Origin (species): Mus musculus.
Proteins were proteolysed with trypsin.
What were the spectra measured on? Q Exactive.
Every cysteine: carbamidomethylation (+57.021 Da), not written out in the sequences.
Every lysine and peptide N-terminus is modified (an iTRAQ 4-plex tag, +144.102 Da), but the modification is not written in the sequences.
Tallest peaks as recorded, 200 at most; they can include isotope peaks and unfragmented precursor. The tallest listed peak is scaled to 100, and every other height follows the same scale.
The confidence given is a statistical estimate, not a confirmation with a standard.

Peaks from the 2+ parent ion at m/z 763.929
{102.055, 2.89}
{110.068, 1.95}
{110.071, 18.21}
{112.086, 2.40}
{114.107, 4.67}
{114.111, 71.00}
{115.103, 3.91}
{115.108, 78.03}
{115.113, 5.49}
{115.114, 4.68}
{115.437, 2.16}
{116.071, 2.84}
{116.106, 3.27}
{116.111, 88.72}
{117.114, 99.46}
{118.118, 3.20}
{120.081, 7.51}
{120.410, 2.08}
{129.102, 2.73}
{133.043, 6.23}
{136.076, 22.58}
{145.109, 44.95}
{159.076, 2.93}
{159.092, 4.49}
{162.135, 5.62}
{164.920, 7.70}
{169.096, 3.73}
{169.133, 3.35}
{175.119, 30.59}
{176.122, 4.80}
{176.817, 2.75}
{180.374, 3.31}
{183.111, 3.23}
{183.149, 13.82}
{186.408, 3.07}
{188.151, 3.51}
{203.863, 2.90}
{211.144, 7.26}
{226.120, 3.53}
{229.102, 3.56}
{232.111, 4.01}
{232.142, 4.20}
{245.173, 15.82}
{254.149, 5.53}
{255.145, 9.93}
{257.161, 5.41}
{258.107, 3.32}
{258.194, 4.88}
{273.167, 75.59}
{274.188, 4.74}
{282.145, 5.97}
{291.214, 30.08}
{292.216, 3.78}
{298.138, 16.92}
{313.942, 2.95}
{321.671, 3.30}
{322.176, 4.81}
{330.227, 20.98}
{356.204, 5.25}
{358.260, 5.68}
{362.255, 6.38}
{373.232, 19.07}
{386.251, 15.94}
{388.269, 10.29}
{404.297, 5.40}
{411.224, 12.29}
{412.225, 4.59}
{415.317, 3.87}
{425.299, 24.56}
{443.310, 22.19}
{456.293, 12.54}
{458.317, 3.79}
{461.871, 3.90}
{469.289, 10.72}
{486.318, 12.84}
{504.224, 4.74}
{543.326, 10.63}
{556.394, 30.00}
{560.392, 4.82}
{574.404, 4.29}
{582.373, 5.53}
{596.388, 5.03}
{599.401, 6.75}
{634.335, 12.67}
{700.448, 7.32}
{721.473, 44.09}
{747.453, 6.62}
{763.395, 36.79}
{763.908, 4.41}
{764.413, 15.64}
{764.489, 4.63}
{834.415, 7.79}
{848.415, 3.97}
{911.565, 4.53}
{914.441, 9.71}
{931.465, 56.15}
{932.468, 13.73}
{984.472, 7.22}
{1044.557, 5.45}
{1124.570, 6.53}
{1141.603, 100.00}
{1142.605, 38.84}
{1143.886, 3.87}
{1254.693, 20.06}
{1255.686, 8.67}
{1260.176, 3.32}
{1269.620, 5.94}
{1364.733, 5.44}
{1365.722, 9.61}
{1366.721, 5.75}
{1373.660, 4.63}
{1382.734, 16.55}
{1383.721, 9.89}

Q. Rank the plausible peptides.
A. {"QLPIPAELSCVR": "confident"}

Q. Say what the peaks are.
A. y1 175.119, y2 274.188, y5 634.335, y7 834.415, y8 931.465, y9 1044.557, y10 1141.603, y11 1254.693, b1 273.167, b2 386.251, b4 596.388, y2-NH3 257.161, y4-NH3 504.224, y8-NH3 914.441, y10-NH3 1124.570, b6-NH3 747.453, a1 245.173, a2 358.260, internal PAE 298.138, internal IPAE 411.224, imm(E) 102.055, imm(R-NH3) 112.086, imm(C(cam)) 133.043, tag ion 145.109, tag reporter 114.107, tag reporter 114.111, tag reporter 115.103, tag reporter 115.108, tag reporter 115.113, tag reporter 115.114, tag reporter 116.106, tag reporter 116.111, tag reporter 117.114, tag reporter iso1 118.118, y1 iso1 176.122, internal IPAE iso1 412.225, y8 iso1 932.468, y10 iso1 1142.605, y11 iso1 1255.686

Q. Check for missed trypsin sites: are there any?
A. The peptide contains none.

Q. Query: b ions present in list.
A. b1, b2 and b4.

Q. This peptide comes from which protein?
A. Chloride intracellular channel protein 3 (Clic3, Q9D7P7), residues 193 to 204.